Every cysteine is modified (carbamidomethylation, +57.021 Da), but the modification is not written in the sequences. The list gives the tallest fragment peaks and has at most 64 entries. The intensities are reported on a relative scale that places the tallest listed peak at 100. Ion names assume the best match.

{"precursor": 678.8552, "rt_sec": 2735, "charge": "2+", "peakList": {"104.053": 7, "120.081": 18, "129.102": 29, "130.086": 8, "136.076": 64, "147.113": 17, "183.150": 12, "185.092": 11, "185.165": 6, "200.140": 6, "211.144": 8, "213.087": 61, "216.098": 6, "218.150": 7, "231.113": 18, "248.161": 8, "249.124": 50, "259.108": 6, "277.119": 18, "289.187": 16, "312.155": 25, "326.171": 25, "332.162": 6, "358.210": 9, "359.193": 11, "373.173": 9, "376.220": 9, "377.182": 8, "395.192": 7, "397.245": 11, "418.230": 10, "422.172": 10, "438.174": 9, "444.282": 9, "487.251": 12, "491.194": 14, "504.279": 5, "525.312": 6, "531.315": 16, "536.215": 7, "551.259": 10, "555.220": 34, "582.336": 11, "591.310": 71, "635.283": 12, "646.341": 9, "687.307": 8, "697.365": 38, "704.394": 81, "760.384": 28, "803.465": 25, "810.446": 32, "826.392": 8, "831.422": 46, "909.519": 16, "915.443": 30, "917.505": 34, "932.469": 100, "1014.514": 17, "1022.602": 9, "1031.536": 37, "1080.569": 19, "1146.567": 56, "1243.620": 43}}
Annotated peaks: 147.113 (y1+); 218.150 (y2+); 289.187 (y3+); 418.230 (y4+); 531.315 (y5+); 646.341 (y6+); 760.384 (y7+); 831.422 (y8+); 932.469 (y9+); 1031.536 (y10+); 1146.567 (y11+); 1243.620 (y12+); 211.144 (b2+); 326.171 (b3+); 826.392 (b8+); 129.102 (y1-H2O+); 130.086 (y1-NH3+); 200.140 (y2-H2O+); 915.443 (y9-NH3+); 1014.514 (y10-NH3+); 183.150 (a2+); 312.155 (internal-PDV)
Best candidate: LPDVTANDLEAAK
Confidence: 99%
Modifications: none | Monoisotopic mass: 1355.6933 Da | Cleavages seen: 12 of 12 | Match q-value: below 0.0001 | Protein: Large ribosomal subunit protein uL11 (rplK, A0A0B7GUF1) | Protein positions: 115-127 | Neutral mass: 1355.696 Da | Residues whose order the peaks leave open: none
Probable co-eluting peptide: EFYNVISQQTK/2 at m/z 678.85, with 248.161 (y2+); 277.119 (b2+); 376.220 (y3+); 504.279 (y4+); 591.310 (y5+); 704.394 (y6+); 803.465 (y7+); 917.505 (y8+); 1080.569 (y9+)

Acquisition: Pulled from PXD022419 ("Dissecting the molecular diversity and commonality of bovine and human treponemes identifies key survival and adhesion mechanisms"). Conditions of this sample: organism: Treponema phagedenis; material: cell pellet. The protease used was trypsin. The peptides were measured on Q Exactive.